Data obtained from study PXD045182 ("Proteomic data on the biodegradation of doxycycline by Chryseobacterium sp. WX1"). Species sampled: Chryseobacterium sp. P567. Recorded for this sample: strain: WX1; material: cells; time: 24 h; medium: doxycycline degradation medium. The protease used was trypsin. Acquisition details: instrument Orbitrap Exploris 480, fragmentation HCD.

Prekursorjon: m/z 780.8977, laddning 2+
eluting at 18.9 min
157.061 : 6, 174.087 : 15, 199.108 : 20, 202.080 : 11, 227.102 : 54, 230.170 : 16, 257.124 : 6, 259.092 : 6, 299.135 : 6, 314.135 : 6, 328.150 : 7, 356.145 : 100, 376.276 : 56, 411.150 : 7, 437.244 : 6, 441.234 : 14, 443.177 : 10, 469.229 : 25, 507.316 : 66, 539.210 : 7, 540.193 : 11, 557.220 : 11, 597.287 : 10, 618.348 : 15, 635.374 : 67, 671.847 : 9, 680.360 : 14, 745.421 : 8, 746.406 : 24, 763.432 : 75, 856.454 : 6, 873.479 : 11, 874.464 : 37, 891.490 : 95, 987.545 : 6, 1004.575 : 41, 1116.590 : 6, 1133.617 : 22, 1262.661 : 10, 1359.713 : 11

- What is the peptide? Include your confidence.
  - NSPEEIQQQMK[TMT6plex] [99%]

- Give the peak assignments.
  174.087	a2
199.108	int. PE-CO
202.080	b2
227.102	int. PE
230.170	cleaved tag
257.124	int. QQ
259.092	int. EE
299.135	b3
314.135	int. SPE
356.145	int. PEE
376.276	y1
411.150	b4-NH3
443.177	int. SPEE
469.229	int. PEEI
507.316	y2
539.210	b5-H2O
540.193	b5-NH3
557.220	b5
597.287	int. PEEIQ
618.348	y3-NH3
635.374	y3
671.847	y9-NH3++
680.360	y9++
745.421	y4-H2O
746.406	y4-NH3
763.432	y4
874.464	y5-NH3
891.490	y5
987.545	y6-NH3
1004.575	y6
1116.590	y7-NH3
1133.617	y7
1262.661	y8
1359.713	y9

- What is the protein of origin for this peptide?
  Urocanate hydratase (hutU, A0AAJ1VL89, Chryseobacterium gambrini), residues 472 to 482; the same sequence is also encoded elsewhere (other genes: 1).